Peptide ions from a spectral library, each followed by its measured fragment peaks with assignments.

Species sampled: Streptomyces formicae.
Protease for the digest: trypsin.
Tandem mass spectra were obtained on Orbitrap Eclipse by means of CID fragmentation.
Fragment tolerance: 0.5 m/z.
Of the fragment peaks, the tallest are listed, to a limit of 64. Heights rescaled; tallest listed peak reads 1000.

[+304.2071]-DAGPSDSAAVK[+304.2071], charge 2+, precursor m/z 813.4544
mz 305.26 abund 41
mz 420.22 abund 580 b1
mz 450.27 abund 37
mz 451.33 abund 667 y1
mz 451.85 abund 37
mz 491.27 abund 233 b2
mz 548.31 abund 283 b3
mz 550.41 abund 315 y2
mz 621.41 abund 242 y3
mz 692.48 abund 105 y4
mz 698.82 abund 38
mz 732.38 abund 75 b5
mz 739.89 abund 45
mz 747.45 abund 46
mz 749.24 abund 50
mz 759.77 abund 206
mz 760.76 abund 671
mz 761.51 abund 66 y5-H2O
mz 769.15 abund 41
mz 778.41 abund 96
mz 779.48 abund 998 y5
mz 780.36 abund 76 y5 13C
mz 780.73 abund 51
mz 782.85 abund 40
mz 791.26 abund 77
mz 791.70 abund 67
mz 792.45 abund 44
mz 795.49 abund 495
mz 796.36 abund 183
mz 796.79 abund 71
mz 798.45 abund 91
mz 801.96 abund 42
mz 804.45 abund 589 p-H2O(2+)
mz 847.42 abund 990 b6
mz 848.41 abund 82 b6 13C
mz 894.52 abund 100 y6
mz 934.49 abund 125 b7
mz 987.40 abund 51 b8-H2O
mz 1005.45 abund 216 b8
mz 1076.47 abund 510 b9
mz 1077.54 abund 75 b9 13C
mz 1078.59 abund 388 y8
mz 1135.62 abund 411 y9
mz 1136.56 abund 61 y9 13C
mz 1147.55 abund 57 a10
mz 1175.56 abund 1000 b10
mz 1176.51 abund 154 b10 13C
mz 1188.54 abund 47 y10-H2O
mz 1206.66 abund 827 y10
mz 1207.63 abund 158 y10 13C
mz 1321.73 abund 67
mz 1396.65 abund 215
mz 1447.73 abund 47
mz 1448.70 abund 42
mz 1451.70 abund 67
mz 1464.78 abund 183
mz 1465.71 abund 520
mz 1466.73 abund 234
mz 1467.73 abund 288
mz 1468.75 abund 592
mz 1469.78 abund 500
mz 1470.79 abund 485
mz 1471.79 abund 585
mz 1472.80 abund 95
Confidence: 99%

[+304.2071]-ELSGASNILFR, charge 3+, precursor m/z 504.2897
mz 175.15 abund 55 y1
mz 308.68 abund 50
mz 317.66 abund 114 b3(2+)
mz 322.10 abund 568 y2
mz 323.08 abund 66
mz 337.15 abund 110
mz 346.15 abund 81 b4(2+)
mz 375.13 abund 75 y6(2+)
mz 381.72 abund 327 b5(2+)
mz 382.25 abund 109
mz 402.24 abund 70
mz 411.39 abund 93
mz 425.23 abund 210 b6(2+)
mz 430.20 abund 72 y8-H2O(2+)
mz 430.64 abund 102
mz 430.98 abund 70
mz 433.27 abund 52
mz 434.32 abund 48
mz 435.25 abund 691 y3
mz 436.21 abund 146 y3 13C
mz 439.25 abund 114 y8(2+)
mz 451.37 abund 200
mz 455.07 abund 63
mz 473.25 abund 138 b7-H2O(2+)
mz 473.75 abund 164
mz 474.25 abund 55
mz 482.13 abund 100
mz 482.73 abund 68
mz 492.67 abund 630
mz 498.46 abund 131 p-H2O(3+)
mz 524.78 abund 75
mz 529.78 abund 127 b8-H2O(2+)
mz 530.26 abund 135
mz 530.74 abund 60
mz 538.41 abund 75
mz 538.80 abund 1000 b8(2+)
mz 539.31 abund 318
mz 547.38 abund 137 b2
mz 548.35 abund 215 y4
mz 586.70 abund 171
mz 594.92 abund 46
mz 595.36 abund 633 b9(2+)
mz 595.86 abund 198
mz 596.36 abund 49
mz 634.37 abund 219 b3
mz 660.43 abund 59
mz 662.38 abund 118 y5
mz 668.91 abund 188 b10(2+)
mz 669.37 abund 110
mz 676.43 abund 62
mz 676.89 abund 58
mz 686.06 abund 47
mz 691.40 abund 210 b4
mz 692.41 abund 49 b4 13C
mz 694.87 abund 91
mz 695.43 abund 72
mz 732.29 abund 65
mz 749.43 abund 166 y6
mz 750.38 abund 115
mz 762.29 abund 63 b5
mz 763.39 abund 45
mz 860.41 abund 40 y8-NH3
mz 947.55 abund 43
mz 963.42 abund 51 b7
Confidence: 99%

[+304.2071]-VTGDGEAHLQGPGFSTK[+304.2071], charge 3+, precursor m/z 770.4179
mz 404.29 abund 83 b1
mz 451.29 abund 120 y1
mz 470.70 abund 76 y6(2+)
mz 522.30 abund 162
mz 536.26 abund 1000 b8(2+)
mz 536.82 abund 206
mz 552.31 abund 162 y2
mz 578.81 abund 70
mz 592.77 abund 546 b9(2+)
mz 593.38 abund 196
mz 601.33 abund 133
mz 619.79 abund 119 y9(2+)
mz 639.43 abund 480 y3
mz 640.42 abund 67 y3 13C
mz 642.76 abund 102
mz 656.83 abund 997 b10(2+)
mz 657.37 abund 236
mz 677.32 abund 357 b4
mz 685.37 abund 742 b11(2+)
mz 685.88 abund 285
mz 688.37 abund 172 y10(2+)
mz 696.81 abund 86
mz 699.46 abund 80
mz 709.97 abund 133
mz 723.85 abund 296 y11(2+)
mz 724.40 abund 145
mz 725.36 abund 81
mz 752.56 abund 143
mz 753.44 abund 83
mz 758.59 abund 242
mz 762.37 abund 69 b13(2+)
mz 786.51 abund 90 y4
mz 816.89 abund 207 y13(2+)
mz 817.45 abund 128
mz 821.92 abund 137
mz 822.38 abund 76
mz 835.85 abund 182 b14(2+)
mz 836.39 abund 163
mz 863.43 abund 324 b6
mz 879.41 abund 71 b15(2+)
mz 880.00 abund 81
mz 934.47 abund 443 b7
mz 935.39 abund 92 b7 13C
mz 940.50 abund 637 y6
mz 941.53 abund 169 y6 13C
mz 953.41 abund 84
mz 953.95 abund 87 y16(2+)
mz 997.55 abund 984 y7
mz 998.55 abund 260 y7 13C
mz 1071.54 abund 185 b8
mz 1072.55 abund 68 b8 13C
mz 1074.97 abund 248
mz 1075.44 abund 206
mz 1076.05 abund 152
mz 1076.50 abund 150
mz 1076.99 abund 227
mz 1077.48 abund 266
mz 1078.01 abund 218
mz 1078.53 abund 96
mz 1108.55 abund 184 y8-NH3
mz 1125.67 abund 335 y8
mz 1126.52 abund 98 y8 13C
mz 1184.57 abund 114 b9
mz 1238.69 abund 162 y9
Confidence: 99%

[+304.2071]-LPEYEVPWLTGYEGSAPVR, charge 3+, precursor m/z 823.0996
mz 371.29 abund 261 y3
mz 418.25 abund 90 b1
mz 442.27 abund 234 y4
mz 451.28 abund 186
mz 468.67 abund 128
mz 498.24 abund 81
mz 518.32 abund 85
mz 529.29 abund 113 y5
mz 548.39 abund 113
mz 557.26 abund 91
mz 586.39 abund 222 y6
mz 644.50 abund 80 b3
mz 659.74 abund 123
mz 674.89 abund 129
mz 715.35 abund 131 y7
mz 716.40 abund 317 b9(2+)
mz 716.90 abund 680
mz 717.46 abund 261
mz 739.39 abund 174
mz 740.53 abund 190
mz 757.87 abund 171
mz 763.39 abund 144
mz 766.47 abund 135 y14(2+)
mz 766.86 abund 302
mz 770.49 abund 109
mz 774.01 abund 300
mz 778.89 abund 231
mz 779.50 abund 153 a4
mz 786.29 abund 184
mz 786.89 abund 133
mz 787.86 abund 141
mz 788.31 abund 129
mz 792.49 abund 271
mz 796.21 abund 127
mz 800.34 abund 108
mz 802.55 abund 137
mz 803.39 abund 83
mz 804.97 abund 344
mz 805.44 abund 532
mz 806.22 abund 148
mz 811.22 abund 111
mz 813.96 abund 146
mz 873.63 abund 143
mz 876.87 abund 167
mz 877.41 abund 156
mz 878.44 abund 111 y8
mz 906.26 abund 142
mz 935.42 abund 288 y9
mz 936.43 abund 220
mz 969.87 abund 135
mz 970.32 abund 123 b14(2+)
mz 993.85 abund 93
mz 1013.45 abund 229 b15(2+)
mz 1014.01 abund 127
mz 1035.59 abund 1000 b6
mz 1036.53 abund 510
mz 1039.97 abund 372 b16-H2O(2+)
mz 1040.48 abund 359
mz 1044.54 abund 99
mz 1243.57 abund 91
mz 1244.09 abund 119
mz 1244.57 abund 98
mz 1431.83 abund 91 b9
mz 1432.65 abund 146 y13
Confidence: 99%